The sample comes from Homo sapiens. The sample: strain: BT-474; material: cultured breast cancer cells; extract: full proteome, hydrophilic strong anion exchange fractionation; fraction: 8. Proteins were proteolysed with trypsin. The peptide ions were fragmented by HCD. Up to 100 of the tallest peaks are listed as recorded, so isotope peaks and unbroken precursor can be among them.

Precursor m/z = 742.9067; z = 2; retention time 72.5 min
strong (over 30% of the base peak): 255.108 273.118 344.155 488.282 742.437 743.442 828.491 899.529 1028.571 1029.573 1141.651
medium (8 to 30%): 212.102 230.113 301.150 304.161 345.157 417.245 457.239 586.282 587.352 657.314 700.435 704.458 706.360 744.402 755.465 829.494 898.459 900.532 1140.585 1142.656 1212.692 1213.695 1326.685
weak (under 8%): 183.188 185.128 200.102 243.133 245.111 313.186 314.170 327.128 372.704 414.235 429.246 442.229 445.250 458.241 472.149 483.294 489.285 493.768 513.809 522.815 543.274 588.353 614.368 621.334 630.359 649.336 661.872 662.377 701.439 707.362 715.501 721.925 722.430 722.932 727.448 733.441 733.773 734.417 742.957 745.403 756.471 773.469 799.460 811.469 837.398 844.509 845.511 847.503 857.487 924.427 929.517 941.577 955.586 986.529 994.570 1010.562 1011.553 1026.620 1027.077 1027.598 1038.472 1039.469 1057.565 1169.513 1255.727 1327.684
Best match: [+43.0058]-TQALEAQIVALER
Chance of being right: 0.99
Mods: carbamylation on the N-terminus
Formula: C63H109N19O22
Theoretical neutral mass: 1483.7995 Da
Mass error: -0.4 ppm
Explained intensity: 63%
Taxon: Homo sapiens
Observed mass: 1483.799 Da
Stretches of unproven order: T1-Q2, E12-R13
Annotated peaks:
344.155: b3
1028.571: y9
899.529: y8
1141.651: y10
255.108: b2-H2O
828.491: y7
1029.573: y9 isotope
273.118: b2
488.282: y4
457.239: b4
1212.692: y11
587.352: y5
1142.656: y10 isotope
900.532: y8 isotope
700.435: y6
586.282: b5
1213.695: y11 isotope
829.494: y7 isotope
417.245: y3
304.161: y2
657.314: b6
898.459: b8
345.157: b3 isotope
661.872: y12-H2O 2+
588.353: y5 isotope
701.439: y6 isotope
243.133: int. LE
489.285: y4 isotope
200.102: int. QA
1011.553: y9-NH3
1010.562: y9-H2O
442.229: int. QALE
313.186: int. QAL
429.246: a4
458.241: b4 isotope
314.170: int. ALE
662.377: y12-H2O 2+ isotope
811.469: y7-NH3
327.128: b3-NH3
185.128: int. AL